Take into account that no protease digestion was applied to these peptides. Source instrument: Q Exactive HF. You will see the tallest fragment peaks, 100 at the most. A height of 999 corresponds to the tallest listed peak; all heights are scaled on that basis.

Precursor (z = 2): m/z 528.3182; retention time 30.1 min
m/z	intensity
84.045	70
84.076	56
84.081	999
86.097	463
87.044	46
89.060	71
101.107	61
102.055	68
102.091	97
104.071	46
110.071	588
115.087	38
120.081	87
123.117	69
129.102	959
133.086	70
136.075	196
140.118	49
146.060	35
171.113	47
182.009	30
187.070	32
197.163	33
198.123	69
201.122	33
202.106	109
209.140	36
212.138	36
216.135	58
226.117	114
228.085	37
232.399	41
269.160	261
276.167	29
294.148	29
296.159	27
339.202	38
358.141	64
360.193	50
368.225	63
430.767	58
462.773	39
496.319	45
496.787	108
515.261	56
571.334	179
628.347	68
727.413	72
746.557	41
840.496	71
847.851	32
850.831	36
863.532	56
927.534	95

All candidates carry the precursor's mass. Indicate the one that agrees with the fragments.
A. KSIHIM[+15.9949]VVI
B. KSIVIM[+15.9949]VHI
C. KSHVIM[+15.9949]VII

B. Matched b and y ions per candidate: 5 for A, 9 for B and 4 for C.

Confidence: 99%
Interpreted peaks:
mz,ion
269.160,y2
368.225,y3
515.261,y4
628.347,y5
727.413,y6
840.496,y7
927.534,y8
216.135,b2
462.773,b8++
863.532,y8-CH4SO
198.123,b2-H2O
101.107,a1
496.319,precursor-CH4SO++
360.193,int(VIM[+15.9949])
84.081,imm. K-NH3
86.097,imm. L/I
110.071,imm. H